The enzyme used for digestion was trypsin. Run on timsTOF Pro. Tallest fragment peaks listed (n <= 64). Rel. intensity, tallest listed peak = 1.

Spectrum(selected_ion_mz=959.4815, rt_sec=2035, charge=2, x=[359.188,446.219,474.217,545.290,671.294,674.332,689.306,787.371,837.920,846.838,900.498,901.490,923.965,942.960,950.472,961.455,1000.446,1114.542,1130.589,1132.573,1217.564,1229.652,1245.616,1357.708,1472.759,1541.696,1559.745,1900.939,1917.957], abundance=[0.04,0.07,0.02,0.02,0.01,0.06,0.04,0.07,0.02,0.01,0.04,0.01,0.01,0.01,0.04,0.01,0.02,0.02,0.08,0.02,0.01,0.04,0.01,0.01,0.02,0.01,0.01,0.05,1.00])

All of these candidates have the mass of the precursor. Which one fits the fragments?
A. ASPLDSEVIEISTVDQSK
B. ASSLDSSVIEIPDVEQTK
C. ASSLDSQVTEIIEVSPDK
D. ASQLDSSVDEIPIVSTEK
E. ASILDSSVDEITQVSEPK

(C)
Count the b and y ions that match: 1 for A, 4 for B, 11 for C, 4 for D and 3 for E.

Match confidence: 0.99
Labelled peaks:
parent	1917.957
y10	1130.589
y4	446.219
y6	674.332
parent-18^2+	950.472
y8	900.498
y11	1229.652
b4	359.188
b7	689.306
y5	545.290
b10-18	1000.446
b5	474.217
y17^2+	923.965
b7-18	671.294
y12	1357.708